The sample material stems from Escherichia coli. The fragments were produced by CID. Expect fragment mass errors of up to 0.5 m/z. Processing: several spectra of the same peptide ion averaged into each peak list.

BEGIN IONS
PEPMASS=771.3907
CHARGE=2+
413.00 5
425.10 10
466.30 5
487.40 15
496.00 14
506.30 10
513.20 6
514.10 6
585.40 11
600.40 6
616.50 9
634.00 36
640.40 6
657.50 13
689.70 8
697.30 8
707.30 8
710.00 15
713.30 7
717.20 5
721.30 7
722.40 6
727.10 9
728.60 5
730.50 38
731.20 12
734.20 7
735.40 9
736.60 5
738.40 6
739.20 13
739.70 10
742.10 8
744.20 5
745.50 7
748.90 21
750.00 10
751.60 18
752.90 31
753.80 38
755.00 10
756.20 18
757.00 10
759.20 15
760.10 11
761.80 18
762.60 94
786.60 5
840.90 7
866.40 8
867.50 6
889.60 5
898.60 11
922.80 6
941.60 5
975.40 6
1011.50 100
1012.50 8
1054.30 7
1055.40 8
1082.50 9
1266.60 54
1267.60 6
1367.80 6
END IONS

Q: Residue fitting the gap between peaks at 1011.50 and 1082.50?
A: A gap of 71.00 fits alanine (A), residue mass 71.04.

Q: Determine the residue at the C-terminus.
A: Arginine, symbol R.

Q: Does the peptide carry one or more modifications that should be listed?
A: Yes, namely oxidation on M2.

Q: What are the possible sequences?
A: QM(+15.99)PSAPQGLEQLAR (0.99)

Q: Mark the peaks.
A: 487.40: y4, 506.30: y9(2+), 513.20: b5-H2O, 585.40: y11(2+), 600.40: a6, 616.50: y5, 634.00: y12(2+), 707.30: y13(2+), 738.40: b7-H2O, 739.20: b7-NH3, 756.20: b7, 762.60: parent-H2O(2+), 1011.50: y9, 1012.50: y9 isotope, 1055.40: b10, 1082.50: y10, 1266.60: y12, 1267.60: y12 isotope, 1367.80: b13

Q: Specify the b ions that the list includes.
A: b7, b10 and b13.

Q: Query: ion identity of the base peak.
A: At m/z 1011.50: y9, corresponding to the last 9 residues (PQGLEQLAR), charge 1+.

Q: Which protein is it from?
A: Thiamine-phosphate synthase (thiE, P30137), residues 138 to 151.

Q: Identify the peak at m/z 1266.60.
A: m/z 1266.60 = y12; the last 12 residues (PSAPQGLEQLAR), charge 1+.